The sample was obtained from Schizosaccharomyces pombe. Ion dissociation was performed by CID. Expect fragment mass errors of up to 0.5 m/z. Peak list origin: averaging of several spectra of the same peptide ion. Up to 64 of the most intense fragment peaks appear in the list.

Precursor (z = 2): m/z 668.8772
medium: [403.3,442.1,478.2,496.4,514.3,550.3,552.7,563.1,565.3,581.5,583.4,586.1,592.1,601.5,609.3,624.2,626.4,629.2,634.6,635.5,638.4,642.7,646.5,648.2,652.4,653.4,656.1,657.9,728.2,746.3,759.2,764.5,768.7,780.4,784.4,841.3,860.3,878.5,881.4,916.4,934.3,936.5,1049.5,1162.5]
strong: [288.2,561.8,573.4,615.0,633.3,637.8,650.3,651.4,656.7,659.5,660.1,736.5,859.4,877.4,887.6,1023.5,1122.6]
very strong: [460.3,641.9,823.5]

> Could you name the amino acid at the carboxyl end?
Arginine, R.

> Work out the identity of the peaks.
288.2 y2 +IR; 403.3 y3 +D; 460.3 y4 +G; 573.4 y5 +L; 736.5 y6 +Y; 823.5 y7 +S; 936.5 y8 +L; 1023.5 y9 +S; 1122.6 y10 +V; 561.8 y10^2; 514.3 b5; 601.5 b6 +S; 764.5 b7 +Y; 877.4 b8 +L; 1049.5 b10 +GD; 496.4 b5-18; 583.4 b6-18; 660.1 precursor-18^2; 878.5 b8 isotope

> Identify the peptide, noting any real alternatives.
TIVSLSYLGDIR
Confidence in the match: 0.99

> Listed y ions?
y2, y3, y4, y5, y6, y7, y8, y9 and y10.

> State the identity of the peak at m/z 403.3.
For m/z 403.3, the assignment is y3: the last 3 residues (DIR), charge 1+.

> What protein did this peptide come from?
Phosphatidate cytidylyltransferase, mitochondrial (tam41, O74339), residues 225 to 236.